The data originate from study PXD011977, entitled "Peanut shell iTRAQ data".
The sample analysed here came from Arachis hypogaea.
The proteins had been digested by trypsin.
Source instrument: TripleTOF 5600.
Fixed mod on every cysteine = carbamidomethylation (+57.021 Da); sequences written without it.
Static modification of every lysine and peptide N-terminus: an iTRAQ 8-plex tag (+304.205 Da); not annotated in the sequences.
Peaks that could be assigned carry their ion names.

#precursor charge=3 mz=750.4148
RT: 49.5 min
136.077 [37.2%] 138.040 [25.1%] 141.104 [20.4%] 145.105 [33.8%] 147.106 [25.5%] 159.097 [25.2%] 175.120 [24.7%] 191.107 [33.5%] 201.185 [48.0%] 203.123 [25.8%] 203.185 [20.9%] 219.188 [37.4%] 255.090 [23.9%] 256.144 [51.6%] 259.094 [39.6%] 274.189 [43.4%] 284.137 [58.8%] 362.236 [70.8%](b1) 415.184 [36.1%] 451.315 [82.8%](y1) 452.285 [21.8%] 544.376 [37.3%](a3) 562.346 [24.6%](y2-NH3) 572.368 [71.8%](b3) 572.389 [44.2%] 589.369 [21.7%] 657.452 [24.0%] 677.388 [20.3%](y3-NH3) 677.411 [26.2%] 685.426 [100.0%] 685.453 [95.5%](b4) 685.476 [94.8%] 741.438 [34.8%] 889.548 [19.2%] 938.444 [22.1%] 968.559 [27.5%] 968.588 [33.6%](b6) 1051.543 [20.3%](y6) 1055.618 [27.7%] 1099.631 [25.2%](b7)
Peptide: GPILPWMVLEDDQK
Posterior probability: 99%
Other possibilities: none
Formula: C89[13C]14H165N23[15N]2O28S
Monoisotopic mass: 2248.2387 Da
Mass error: -7.2 ppm
Cleavages seen: 7 of 13
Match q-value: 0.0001
Residues the ladder does not order: P2-I3, P5-W6, L9-Q13